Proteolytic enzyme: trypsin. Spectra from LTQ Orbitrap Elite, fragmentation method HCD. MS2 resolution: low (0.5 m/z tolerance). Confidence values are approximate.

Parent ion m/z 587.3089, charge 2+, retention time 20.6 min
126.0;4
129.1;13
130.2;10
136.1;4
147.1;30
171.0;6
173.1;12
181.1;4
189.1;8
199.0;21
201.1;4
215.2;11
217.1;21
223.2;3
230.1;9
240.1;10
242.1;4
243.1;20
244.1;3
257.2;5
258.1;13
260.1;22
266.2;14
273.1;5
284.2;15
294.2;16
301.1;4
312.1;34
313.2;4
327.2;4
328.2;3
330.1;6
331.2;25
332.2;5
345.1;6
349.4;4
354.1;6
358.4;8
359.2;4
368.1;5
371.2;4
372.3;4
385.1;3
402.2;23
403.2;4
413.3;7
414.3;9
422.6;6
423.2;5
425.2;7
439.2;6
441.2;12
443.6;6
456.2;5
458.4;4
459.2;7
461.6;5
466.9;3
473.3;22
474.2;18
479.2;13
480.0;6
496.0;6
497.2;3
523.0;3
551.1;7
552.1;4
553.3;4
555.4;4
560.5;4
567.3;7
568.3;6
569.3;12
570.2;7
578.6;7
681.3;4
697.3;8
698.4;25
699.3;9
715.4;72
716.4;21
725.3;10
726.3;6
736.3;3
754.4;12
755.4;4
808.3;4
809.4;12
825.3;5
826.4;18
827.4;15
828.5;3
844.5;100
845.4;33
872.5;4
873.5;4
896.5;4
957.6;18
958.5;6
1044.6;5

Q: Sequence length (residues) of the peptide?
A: The peptide has 11 residues.

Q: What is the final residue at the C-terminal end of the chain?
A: K, lysine.

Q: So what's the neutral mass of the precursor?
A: The neutral mass is 1172.603 Da, from (m/z − 1.00728) × 2.

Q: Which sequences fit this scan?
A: ESIEQNAAALK [confident, 99%]

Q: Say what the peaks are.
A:
y1-H2O: 129.1
y1: 147.1
a2: 189.1
b2-H2O: 199.0
b2: 217.1
y2-NH3: 243.1
y2: 260.1
y6²⁺: 294.2
b3-H2O: 312.1
b3: 330.1
y3: 331.2
y4: 402.2
y4 isotope: 403.2
b4-H2O: 441.2
b4: 459.2
y5: 473.3
y9²⁺: 479.2
b5-H2O: 569.3
y7-NH3: 698.4
y7-NH3 isotope: 699.3
y7: 715.4
y7 isotope: 716.4
b7-H2O: 754.4
b8-H2O: 825.3
y8-H2O or b8-NH3: 826.4
y8: 844.5
y8 isotope: 845.4
b9-H2O: 896.5
y9: 957.6
y9 isotope: 958.5
y10: 1044.6

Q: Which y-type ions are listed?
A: y1, y2, y3, y4, y5, y6, y7, y8, y9 and y10.